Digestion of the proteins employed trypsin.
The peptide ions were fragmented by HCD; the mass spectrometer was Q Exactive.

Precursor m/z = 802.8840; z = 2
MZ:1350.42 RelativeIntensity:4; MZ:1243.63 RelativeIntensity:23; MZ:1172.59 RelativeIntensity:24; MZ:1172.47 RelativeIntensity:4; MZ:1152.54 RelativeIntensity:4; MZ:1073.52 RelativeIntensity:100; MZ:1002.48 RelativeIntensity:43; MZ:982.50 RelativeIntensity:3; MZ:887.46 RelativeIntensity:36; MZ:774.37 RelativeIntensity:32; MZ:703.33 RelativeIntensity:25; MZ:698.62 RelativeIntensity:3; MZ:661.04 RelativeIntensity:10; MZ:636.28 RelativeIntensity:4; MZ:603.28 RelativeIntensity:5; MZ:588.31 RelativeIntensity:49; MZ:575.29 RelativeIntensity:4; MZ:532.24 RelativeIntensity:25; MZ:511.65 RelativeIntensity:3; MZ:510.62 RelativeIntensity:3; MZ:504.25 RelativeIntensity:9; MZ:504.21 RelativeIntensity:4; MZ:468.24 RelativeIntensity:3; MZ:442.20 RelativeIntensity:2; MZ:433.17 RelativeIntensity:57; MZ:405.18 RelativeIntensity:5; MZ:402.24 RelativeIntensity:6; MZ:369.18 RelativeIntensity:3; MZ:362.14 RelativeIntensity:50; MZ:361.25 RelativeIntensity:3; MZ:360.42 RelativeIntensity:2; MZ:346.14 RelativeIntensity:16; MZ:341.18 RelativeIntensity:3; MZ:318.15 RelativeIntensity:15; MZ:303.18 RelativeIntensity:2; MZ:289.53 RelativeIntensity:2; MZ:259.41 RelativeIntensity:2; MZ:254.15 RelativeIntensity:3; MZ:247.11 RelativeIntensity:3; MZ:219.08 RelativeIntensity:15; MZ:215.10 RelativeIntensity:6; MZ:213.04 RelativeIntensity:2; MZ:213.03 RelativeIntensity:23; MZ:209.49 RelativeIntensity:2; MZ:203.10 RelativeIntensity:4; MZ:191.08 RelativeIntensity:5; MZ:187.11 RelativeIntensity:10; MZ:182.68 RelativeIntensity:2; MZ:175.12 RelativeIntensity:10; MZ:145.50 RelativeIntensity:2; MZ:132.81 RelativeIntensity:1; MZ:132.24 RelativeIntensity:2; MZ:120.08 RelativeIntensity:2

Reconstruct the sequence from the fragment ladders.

A precursor at m/z 802.8840 with charge 2+ means a neutral mass of 1603.753 Da.

Starting from water plus a proton (19.018), the y series reads from the C-terminus:
y1 175.12: +156.10 = R
y2 303.18: +128.06 = Q
y3 402.24: +99.06 = V
y 588.31: +186.07 = a gap that may be W, or A + D, or E + G (this step gives no order)
y 703.33: +115.02 = D
y 774.37: +71.04 = A
y 887.46: +113.09 = L/I
y 1002.48: +115.02 = D
y 1073.52: +71.04 = A
y 1172.59: +99.07 = V
y 1243.63: +71.04 = A
Remaining mass between the last y ion and MH+: 361.13 = a stretch of undetermined residues

The b ladder begins at 1.007 (a proton) and is read from the N-terminus:
b2 215.10: +214.09 = a gap that may be D + V (this step gives no order)
b3 362.14: +147.04 = M(+15.99)
b4 433.17: +71.03 = A
b5 532.24: +99.07 = V
b6 603.28: +71.04 = A

What the steps support is {214.09}M(ox)AVADLAD{186.07}VQR; they leave the rest open. Leu and Ile weigh the same, so both are written L.

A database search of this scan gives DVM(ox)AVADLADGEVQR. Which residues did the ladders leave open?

214.09 = DV (calculated 214.095)
186.07 = GE (calculated 186.064)
Its calculated mass is 1603.751 Da, and the precursor gives 1603.753.

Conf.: confident
Fragment matches:
mz,ion
175.12,y1
187.11,a2
191.08,int. M(ox)A-CO
215.10,b2
219.08,int. M(ox)A
247.11,int. VM(ox)
303.18,y2
318.15,int. VM(ox)A
362.14,b3
369.18,b4-CH4SO
402.24,y3
405.18,a4
433.17,b4
468.24,b5-CH4SO
504.25,a5
532.24,b5
575.29,a6
588.31,y5
603.28,b6
703.33,y6
774.37,y7
887.46,y8
1002.48,y9
1073.52,y10
1172.59,y11
1243.63,y12